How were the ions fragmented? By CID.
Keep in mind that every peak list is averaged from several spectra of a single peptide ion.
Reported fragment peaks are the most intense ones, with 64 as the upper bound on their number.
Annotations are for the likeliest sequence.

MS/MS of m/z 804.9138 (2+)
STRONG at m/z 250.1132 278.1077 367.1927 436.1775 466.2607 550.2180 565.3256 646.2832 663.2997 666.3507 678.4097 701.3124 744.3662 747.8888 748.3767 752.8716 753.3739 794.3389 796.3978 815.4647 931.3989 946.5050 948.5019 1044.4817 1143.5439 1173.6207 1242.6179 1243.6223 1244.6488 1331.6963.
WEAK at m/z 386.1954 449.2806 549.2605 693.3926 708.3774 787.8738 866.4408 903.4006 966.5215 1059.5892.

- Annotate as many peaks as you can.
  {"y3": 367.1927, "y4": 466.2607, "y5": 565.3256, "y6": 678.4097, "y7": 815.4647, "y8": 946.5050, "y9": 1059.5892, "y10": 1173.6207, "y12": 1331.6963, "y12^2+": 666.3507, "y13^2+": 747.8888, "b2": 278.1077, "b4": 436.1775, "b5": 550.2180, "b6": 663.2997, "b7": 794.3389, "b8": 931.3989, "b9": 1044.4817, "b10": 1143.5439, "b11": 1242.6179, "a2": 250.1132, "a8": 903.4006, "p-NH3^2+": 796.3978, "int. SANL": 386.1954, "int. HLVV": 449.2806, "b11 isotope": 1243.6223}

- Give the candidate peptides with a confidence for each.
  1. NYSANLMHLVVYGK (prob. 99%)

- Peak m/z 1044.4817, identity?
  The signal at m/z 1044.4817 is annotated b9: the first 9 residues (NYSANLMHL), charge 1+.

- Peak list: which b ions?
  b2, b4, b5, b6, b7, b8, b9, b10 and b11.

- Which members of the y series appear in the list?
  y3, y4, y5, y6, y7, y8, y9, y10, y12 and y13.